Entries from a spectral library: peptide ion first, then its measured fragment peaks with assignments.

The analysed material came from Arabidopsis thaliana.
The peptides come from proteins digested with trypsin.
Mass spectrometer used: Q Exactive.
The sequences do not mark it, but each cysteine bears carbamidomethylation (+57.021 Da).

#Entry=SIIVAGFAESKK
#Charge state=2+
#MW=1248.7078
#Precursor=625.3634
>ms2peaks
413.282 , 10
468.763 , 6 (y9(2+))
525.313 , 21
562.316 , 6 (y5)
709.382 , 4
766.412 , 50 (y7)
819.454 , 5
837.450 , 100 (y8)
936.518 , 79 (y9)
1049.601 , 46 (y10)
Chance of being right: 99%

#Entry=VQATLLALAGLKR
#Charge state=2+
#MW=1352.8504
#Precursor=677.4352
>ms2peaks
495.290 , 3 (b5-H2O)
544.358 , 12 (y5)
563.861 , 5
618.890 , 8 (y12-H2O(2+))
627.901 , 5 (y12(2+))
657.444 , 17 (y6)
728.479 , 42 (y7)
841.567 , 54 (y8)
954.650 , 27 (y9)
1055.697 , 38 (y10)
1126.735 , 100 (y11)
Chance of being right: 99%

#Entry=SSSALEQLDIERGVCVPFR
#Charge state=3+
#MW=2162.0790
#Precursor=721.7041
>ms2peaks
495.774 , 4 (y8(2+))
560.791 , 3
605.315 , 3
616.842 , 18
674.349 , 19 (y11(2+))
730.886 , 16 (y12(2+))
786.415 , 8 (y13-NH3(2+))
794.920 , 42 (y13(2+))
813.495 , 3
834.433 , 4 (y7)
850.432 , 15 (y14-H2O(2+))
859.443 , 100 (y14(2+))
879.465 , 4
915.983 , 73 (y15(2+))
951.500 , 33 (y16(2+))
995.018 , 38 (y17(2+))
Chance of being right: 99%

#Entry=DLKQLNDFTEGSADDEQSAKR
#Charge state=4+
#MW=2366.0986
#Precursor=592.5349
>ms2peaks
355.082 , 18
417.218 , 10 (y7(2+))
461.279 , 26 (y4)
465.242 , 7
474.727 , 19 (y8(2+))
485.281 , 11 (b4)
510.239 , 23 (y9(2+))
538.280 , 5 (b9(2+))
572.293 , 12
574.268 , 5
582.273 , 100 (y11(2+))
589.347 , 26 (y5)
599.313 , 14
637.788 , 40 (y12-H2O(2+))
646.794 , 47 (y12(2+))
659.640 , 4
697.313 , 58 (y13(2+))
701.343 , 12 (b13-H2O(2+))
712.403 , 6 (b6)
718.392 , 34 (y6)
761.849 , 5 (y14-H2O(2+))
770.856 , 5 (y14(2+))
782.418 , 7
804.875 , 11
810.401 , 7 (b7-NH3)
815.419 , 5 (y7-H2O)
820.724 , 6
827.431 , 59 (b7)
833.415 , 48 (y7)
930.428 , 12 (y8-H2O)
948.447 , 51 (y8)
1019.476 , 30 (y9)
1163.533 , 42 (y11)
Chance of being right: 99%